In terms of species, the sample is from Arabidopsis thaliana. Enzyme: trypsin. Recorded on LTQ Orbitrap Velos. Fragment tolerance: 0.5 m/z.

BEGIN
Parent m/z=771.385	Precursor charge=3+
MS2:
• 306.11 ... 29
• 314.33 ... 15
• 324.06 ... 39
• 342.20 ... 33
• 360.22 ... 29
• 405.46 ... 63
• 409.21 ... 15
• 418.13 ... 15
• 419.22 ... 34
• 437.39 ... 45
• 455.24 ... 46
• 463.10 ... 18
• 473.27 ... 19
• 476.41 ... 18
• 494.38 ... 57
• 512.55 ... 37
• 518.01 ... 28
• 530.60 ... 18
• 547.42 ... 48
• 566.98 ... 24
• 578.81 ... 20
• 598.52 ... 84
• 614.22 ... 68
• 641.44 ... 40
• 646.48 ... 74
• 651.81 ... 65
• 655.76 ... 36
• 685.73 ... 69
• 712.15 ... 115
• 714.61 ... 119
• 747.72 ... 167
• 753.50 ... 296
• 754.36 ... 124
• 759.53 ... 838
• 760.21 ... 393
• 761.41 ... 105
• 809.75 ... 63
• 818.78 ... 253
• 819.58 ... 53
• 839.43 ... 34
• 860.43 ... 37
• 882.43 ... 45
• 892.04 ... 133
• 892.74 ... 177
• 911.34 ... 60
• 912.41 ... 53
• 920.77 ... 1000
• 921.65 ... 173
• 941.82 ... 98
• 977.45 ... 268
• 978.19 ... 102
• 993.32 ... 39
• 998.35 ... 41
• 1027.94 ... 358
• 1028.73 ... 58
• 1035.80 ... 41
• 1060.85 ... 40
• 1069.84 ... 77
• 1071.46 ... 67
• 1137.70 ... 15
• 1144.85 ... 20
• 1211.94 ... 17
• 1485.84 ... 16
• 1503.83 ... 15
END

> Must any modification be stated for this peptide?
Yes, specifically acetylation on the N-terminus.

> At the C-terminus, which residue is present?
R = arginine.

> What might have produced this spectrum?
(+42.01)-ESTLGFVDLLRDDYVEKDR
Estimated confidence: high

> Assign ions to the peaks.
m/z 342.20: b3-H2O
m/z 360.22: b3
m/z 405.46: y6^2
m/z 455.24: b4-H2O
m/z 473.27: b4
m/z 547.42: y4
m/z 598.52: y9^2
m/z 614.22: y15^3
m/z 651.81: y16^3
m/z 714.61: y18^3
m/z 818.78: y13^2
m/z 892.04: y14^2
m/z 920.77: y15^2
m/z 977.45: y16^2
m/z 1027.94: y17^2
m/z 1069.84: b18^2
m/z 1503.83: b13

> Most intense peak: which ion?
Ion: y15^2. m/z: 920.77. Corresponds to the last 15 residues (GFVDLLRDDYVEKDR), charge 2+.